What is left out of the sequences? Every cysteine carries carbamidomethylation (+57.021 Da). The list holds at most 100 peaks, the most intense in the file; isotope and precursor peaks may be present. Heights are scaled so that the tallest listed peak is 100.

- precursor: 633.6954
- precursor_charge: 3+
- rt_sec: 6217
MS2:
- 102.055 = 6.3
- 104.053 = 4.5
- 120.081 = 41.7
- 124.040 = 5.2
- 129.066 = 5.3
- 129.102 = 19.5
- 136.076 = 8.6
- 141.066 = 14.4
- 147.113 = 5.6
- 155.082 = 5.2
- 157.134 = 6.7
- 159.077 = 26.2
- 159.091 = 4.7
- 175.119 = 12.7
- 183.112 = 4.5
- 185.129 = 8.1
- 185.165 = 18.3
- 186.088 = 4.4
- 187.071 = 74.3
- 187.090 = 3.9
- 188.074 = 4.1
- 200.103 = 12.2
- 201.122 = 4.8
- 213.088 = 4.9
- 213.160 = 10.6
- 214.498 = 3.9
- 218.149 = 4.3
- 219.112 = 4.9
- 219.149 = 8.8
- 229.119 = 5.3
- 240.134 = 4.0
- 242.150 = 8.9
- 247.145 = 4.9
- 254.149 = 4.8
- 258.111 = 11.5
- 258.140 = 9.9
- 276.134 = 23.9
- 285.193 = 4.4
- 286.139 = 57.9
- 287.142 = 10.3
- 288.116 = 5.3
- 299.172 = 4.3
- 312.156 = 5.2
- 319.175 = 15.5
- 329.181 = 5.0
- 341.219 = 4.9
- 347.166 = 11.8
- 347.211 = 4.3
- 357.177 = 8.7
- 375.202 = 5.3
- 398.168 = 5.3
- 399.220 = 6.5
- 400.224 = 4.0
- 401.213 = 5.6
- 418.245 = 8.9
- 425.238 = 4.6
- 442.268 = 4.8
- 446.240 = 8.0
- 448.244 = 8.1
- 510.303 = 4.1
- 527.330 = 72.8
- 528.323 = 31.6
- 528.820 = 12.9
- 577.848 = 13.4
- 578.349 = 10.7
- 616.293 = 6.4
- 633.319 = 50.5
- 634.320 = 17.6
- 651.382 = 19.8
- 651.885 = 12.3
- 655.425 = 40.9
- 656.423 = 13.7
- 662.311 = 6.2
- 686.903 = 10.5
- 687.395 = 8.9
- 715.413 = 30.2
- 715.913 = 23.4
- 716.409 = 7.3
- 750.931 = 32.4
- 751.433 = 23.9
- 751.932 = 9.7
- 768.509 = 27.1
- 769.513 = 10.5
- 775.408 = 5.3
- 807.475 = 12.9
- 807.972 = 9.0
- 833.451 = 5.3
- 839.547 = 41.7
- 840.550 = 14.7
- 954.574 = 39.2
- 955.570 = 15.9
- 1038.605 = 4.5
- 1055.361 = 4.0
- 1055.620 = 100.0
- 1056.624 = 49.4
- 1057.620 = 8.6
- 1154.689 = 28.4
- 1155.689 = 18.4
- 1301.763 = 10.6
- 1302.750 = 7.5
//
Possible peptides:
- GEVLAGAFVTDAIKPGVVR - 99%
Modifications: none
Calculated monoisotopic mass: 1898.0625 Da
Precursor mass error: +1.0 ppm
Share of listed intensity explained: 74%
Backbone bonds with an ion: 14 of 18
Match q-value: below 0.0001
From protein: Biotin sulfoxide reductase (bisC, A0AAI8MPH3)
Residues: 742-760
Taxon: Helicobacter cinaedi
Observed mass: 1898.064 Da
Order not shown by the fragments: G1-E2, P15-V18
Ion assignments:
102.055: imm E
120.081: imm F
129.066: internal AG
155.082: internal PG
157.134: internal LA-28
159.077: a2
175.119: y1
183.112: internal VT-18
185.129: internal LA
185.165: internal VL-28
187.071: b2
188.074: b2 13C
200.103: internal AGA
201.122: internal VT
213.160: internal VL
219.112: internal AF
219.149: internal FV-28
229.119: internal EV
242.150: internal LAG
247.145: internal FV
254.149: internal PGV
276.134: internal GAF
286.139: b3
287.142: b3 13C
341.219: internal VLAG
375.202: internal GAFV
399.220: b4
510.303: y5-17
527.330: y5
577.848: y11^2
578.349: y11^2 13C
651.382: y12^2
651.885: y12^2 13C
655.425: y6
656.423: y6 13C
686.903: y13^2
715.413: y14^2
715.913: y14^2 13C
716.409: y14^2 13C2
750.931: y15^2
751.433: y15^2 13C
751.932: y15^2 13C2
768.509: y7
769.513: y7 13C
807.475: y16^2
807.972: y16^2 13C
839.547: y8
840.550: y8 13C
954.574: y9
955.570: y9 13C
1055.620: y10
1056.624: y10 13C
1057.620: y10 13C2
1154.689: y11
1155.689: y11 13C
1301.763: y12

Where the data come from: Sample organism: Helicobacter cinaedi CCUG 18818 = ATCC BAA-847. The sample: strain: ATCC BAA-847. Cleaved with trypsin. MS used: Q Exactive HF.